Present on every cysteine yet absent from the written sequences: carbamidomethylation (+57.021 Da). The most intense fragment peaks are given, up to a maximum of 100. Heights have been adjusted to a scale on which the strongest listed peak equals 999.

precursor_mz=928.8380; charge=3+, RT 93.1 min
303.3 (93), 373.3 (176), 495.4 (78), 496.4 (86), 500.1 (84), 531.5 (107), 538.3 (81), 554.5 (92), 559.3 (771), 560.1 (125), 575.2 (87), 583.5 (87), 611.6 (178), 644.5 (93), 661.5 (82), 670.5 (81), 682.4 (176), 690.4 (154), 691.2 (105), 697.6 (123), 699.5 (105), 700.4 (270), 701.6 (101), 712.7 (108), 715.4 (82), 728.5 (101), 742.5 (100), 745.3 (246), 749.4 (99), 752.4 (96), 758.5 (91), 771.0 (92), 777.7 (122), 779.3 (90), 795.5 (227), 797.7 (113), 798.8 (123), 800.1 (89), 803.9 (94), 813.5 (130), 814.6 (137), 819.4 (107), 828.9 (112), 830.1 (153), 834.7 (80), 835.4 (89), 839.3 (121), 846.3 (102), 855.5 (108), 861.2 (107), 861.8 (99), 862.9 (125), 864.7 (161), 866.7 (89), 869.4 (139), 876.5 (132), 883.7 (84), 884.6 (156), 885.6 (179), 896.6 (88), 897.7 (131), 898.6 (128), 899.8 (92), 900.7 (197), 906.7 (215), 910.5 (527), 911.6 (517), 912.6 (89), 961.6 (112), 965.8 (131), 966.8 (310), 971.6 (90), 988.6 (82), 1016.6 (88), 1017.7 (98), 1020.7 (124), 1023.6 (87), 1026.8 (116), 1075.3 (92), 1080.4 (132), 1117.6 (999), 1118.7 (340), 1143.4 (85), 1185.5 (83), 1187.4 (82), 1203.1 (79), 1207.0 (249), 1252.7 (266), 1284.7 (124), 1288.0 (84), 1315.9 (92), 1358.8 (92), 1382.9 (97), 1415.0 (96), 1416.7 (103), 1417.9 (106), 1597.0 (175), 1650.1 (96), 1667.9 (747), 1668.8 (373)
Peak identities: y(3) +PEK 373.3, y(10) 1117.6, y(10)(2+) 559.3, y(12)(2+) +VA 644.5, b(7) 682.4, b(8) +L 795.5, b(9) +D 910.5, b(14)(2+) 749.4, b(16) +VA 1667.9, b(16)(2+) 834.7, y(10) M+1 1118.7, b(16) M+1 1668.8
Candidates, best first: {"VLATLLALDNPNFDVAPPPEPQVPEK": 0.90}
Formula: C128H202N30O39; Calculated monoisotopic mass: 2783.4745 Da; Precursor error: +6.3 ppm; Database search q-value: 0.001; Species: Myxococcus xanthus; Observed mass: 2783.492 Da; Stretches of unproven order: V1-A7, N10-D14, V15-A16, P17-V23, P24-K26

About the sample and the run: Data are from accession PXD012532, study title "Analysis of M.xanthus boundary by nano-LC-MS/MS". The specimen is from Myxococcus xanthus DK 1622. Proteomics of Myxococcus xanthus colony boundaries formed between wild-type DK1622 and the incompatible immunity mutant ΔMXAN_0049 on agar plates. Cells from the boundary zone are compared with cells from non-boundary interaction zones (DK1622 against DK1622 and ΔMXAN_0049 against ΔMXAN_0049), with three biological replicates each. Sample conditions: strain: DK1622; material: colony cells from interaction zone; medium: CTT agar (1.5%); pairing: wild type with wild type (non-boundary); genotype: wild type. The sample was digested using trypsin. For these measurements the instrument was LTQ Orbitrap Velos and fragmentation was done by CID. The fragment scans are low resolution (about ±0.5 m/z).